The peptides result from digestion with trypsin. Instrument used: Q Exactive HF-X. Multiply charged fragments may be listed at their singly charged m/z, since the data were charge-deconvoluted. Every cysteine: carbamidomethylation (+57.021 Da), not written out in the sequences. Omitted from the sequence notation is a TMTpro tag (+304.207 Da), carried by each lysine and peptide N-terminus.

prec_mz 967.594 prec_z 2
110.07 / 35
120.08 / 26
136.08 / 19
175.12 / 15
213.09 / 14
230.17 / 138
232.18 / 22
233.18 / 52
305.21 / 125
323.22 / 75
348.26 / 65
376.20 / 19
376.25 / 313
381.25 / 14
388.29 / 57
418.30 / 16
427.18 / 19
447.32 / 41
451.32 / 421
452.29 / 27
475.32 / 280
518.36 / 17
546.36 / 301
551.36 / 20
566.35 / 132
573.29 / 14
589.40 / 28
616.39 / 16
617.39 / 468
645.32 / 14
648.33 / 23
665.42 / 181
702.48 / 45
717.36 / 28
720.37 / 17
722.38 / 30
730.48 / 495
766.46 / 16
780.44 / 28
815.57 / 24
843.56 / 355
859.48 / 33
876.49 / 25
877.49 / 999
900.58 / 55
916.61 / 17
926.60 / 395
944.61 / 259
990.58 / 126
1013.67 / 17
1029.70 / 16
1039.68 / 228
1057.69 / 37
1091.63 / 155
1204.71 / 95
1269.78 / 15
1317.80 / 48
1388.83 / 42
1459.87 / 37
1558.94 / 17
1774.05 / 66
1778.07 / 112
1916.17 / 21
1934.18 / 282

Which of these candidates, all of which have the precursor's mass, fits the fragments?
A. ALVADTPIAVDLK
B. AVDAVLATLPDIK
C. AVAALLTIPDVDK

Best fit: C
Matched ions (b and y): 3 for A, 5 for B and 21 for C.

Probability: 99%
Matched peaks: 877.49: y5, 730.48: b5, 617.39: b4, 451.32: y1, 926.60: b7-H2O, 843.56: b6, 376.25: b1, 546.36: b3, 1934.18: precursor, 475.32: b2, 944.61: b7, 1039.68: b8-H2O, 665.42: y3, 1091.63: y7, 566.35: y2, 990.58: y6, 305.21: tag ion, 1204.71: y8, 348.26: a1, 1317.80: y9, 702.48: a5, 1388.83: y10, 447.32: a2, 1057.69: b8, 1459.87: y11, 859.48: y5-H2O, 589.40: a4, 780.44: y4, 815.57: a6, 427.18: internal PDVD, 1558.94: y12, 518.36: a3, 916.61: a7, 1029.70: a8, 1269.78: b10, 213.09: internal PD